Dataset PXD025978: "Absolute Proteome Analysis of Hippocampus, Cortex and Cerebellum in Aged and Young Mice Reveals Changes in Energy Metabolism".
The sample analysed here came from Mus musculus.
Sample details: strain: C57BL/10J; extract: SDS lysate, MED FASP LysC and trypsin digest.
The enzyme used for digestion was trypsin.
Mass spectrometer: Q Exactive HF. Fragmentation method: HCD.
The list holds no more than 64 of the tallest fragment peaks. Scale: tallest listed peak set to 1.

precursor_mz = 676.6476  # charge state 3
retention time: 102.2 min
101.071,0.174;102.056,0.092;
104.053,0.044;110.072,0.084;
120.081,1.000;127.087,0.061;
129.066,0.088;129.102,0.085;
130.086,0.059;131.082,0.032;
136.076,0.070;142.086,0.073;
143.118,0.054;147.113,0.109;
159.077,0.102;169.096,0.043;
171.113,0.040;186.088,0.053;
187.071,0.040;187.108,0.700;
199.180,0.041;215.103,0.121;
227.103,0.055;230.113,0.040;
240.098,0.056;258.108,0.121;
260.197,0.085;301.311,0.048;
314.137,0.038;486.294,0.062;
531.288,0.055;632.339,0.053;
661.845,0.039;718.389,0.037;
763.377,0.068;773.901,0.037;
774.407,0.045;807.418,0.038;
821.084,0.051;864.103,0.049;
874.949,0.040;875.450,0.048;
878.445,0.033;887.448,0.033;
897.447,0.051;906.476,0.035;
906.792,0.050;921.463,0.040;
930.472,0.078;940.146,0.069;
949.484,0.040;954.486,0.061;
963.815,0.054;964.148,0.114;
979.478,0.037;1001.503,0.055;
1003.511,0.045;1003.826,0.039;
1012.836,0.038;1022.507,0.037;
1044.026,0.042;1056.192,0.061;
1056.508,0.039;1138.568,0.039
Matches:
1) GLENMGVAFQSMMTGGNVGK: 0.90
Mods: none; Molecular formula: C84H138N24O28S3; Calculated mass: 2026.9275 Da; Share of listed intensity explained: 50%; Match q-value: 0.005; Organism: Mus musculus; Precursor neutral mass: 2026.921 Da; Residues the ladder does not order: G1-L2, E3-M12, G15-G19
What each peak is: 120.081 -> imm(F) | 187.108 -> y2-NH3 | 101.071 -> imm(Q) | 147.113 -> y1 | 159.077 -> int. TG | 102.056 -> imm(E) | 129.102 -> y1-H2O | 763.377 -> y8 | 130.086 -> y1-NH3 | 531.288 -> y6 | 143.118 -> a2 | 632.339 -> y7 | 104.053 -> imm(M) | 171.113 -> b2 | 131.082 -> int. TG-CO